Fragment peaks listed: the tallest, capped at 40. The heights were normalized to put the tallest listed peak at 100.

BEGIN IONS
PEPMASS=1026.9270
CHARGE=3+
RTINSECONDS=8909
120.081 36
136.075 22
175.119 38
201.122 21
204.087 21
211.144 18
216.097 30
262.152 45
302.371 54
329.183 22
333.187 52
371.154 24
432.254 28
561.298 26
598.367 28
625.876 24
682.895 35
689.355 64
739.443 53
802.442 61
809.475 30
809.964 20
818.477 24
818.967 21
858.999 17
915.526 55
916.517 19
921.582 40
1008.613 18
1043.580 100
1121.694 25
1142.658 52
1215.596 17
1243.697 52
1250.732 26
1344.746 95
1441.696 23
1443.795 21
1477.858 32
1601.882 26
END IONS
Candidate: SQILRPLLSLENLGTVTTVQLLQEVASR
How sure: firm
Elemental formula: C135H236N38O43
Theoretical neutral mass: 3077.7448 Da
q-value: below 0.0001
Taxon: Mus musculus
Residues the ladder does not order: S1-Q2, L4-R5, P6-L8, G14-T15
Fragment ions:
175.119,y1
262.152,y2
333.187,y3
432.254,y4
561.298,y5
689.355,y6
802.442,y7
915.526,y8
1043.580,y9
1142.658,y10
1243.697,y11
1344.746,y12
1443.795,y13
1601.882,y15
216.097,b2
329.183,b3
598.367,b5
921.582,b8
1008.613,b9
1121.694,b10
1250.732,b11
625.876,b11^2
682.895,b12^2
1477.858,b13
739.443,b13^2
818.477,b15^2
809.475,b15-18^2
809.964,b15-17^2
858.999,b16-18^2
201.122,int. LS
211.144,int. PL
818.967,b15^2+i
916.517,y8+i

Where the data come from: Species in the dataset: Mus musculus and Rattus norvegicus. The enzyme used for digestion was trypsin. Ions fragmented via HCD.